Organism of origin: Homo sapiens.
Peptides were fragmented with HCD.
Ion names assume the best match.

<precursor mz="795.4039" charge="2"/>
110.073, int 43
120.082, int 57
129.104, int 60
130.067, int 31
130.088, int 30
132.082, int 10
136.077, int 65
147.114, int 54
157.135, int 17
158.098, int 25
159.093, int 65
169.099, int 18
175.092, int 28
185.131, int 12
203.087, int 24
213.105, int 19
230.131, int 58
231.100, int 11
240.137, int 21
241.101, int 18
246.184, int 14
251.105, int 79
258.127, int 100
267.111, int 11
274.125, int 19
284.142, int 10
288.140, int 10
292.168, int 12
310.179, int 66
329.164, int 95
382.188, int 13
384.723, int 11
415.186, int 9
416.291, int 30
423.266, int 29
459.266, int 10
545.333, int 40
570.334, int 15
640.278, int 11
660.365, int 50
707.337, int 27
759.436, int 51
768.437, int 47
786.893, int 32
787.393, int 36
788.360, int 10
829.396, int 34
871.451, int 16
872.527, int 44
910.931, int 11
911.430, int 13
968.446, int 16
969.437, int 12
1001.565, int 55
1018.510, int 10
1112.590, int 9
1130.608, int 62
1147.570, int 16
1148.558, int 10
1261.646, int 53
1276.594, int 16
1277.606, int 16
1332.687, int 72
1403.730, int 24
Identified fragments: y1 +K at 147.11, y2 +V at 246.18, y4 +GL at 416.29, y5 +E at 545.33, y6 +D at 660.37, y7 +V at 759.44, y8 +L at 872.53, y9 +E at 1001.57, y10 +E at 1130.61, y11 +M at 1261.65, y12 +A at 1332.69, y13 +A at 1403.73, b2 +WA at 258.13, b3 +A at 329.16, y1-H2O at 129.10, y1-NH3 at 130.09, y10-H2O at 1112.59, a2 at 230.13, precursor-NH3(2+) at 786.89, int. AM-CO at 175.09, int. AM at 203.09, int. AAM at 274.13, int. DEGL at 415.19, immonium W at 159.09, precursor-NH3(2+) 13C at 787.39
Sequences that fit:
1. WAAMEELVDEGLVK 0.99
Mods: none; Elemental formula: C71H112N16O23S; Theoretical neutral mass: 1588.7807 Da; Explained intensity: 56%; Backbone bonds with an ion: 12 of 13; Protein match: Aldo-keto reductase family 1 member B1 (AKR1B1, P15121); Residues: 142-155; Protein's organism: Homo sapiens; Precursor neutral mass: 1588.793 Da; Stretches of unproven order: G11-L12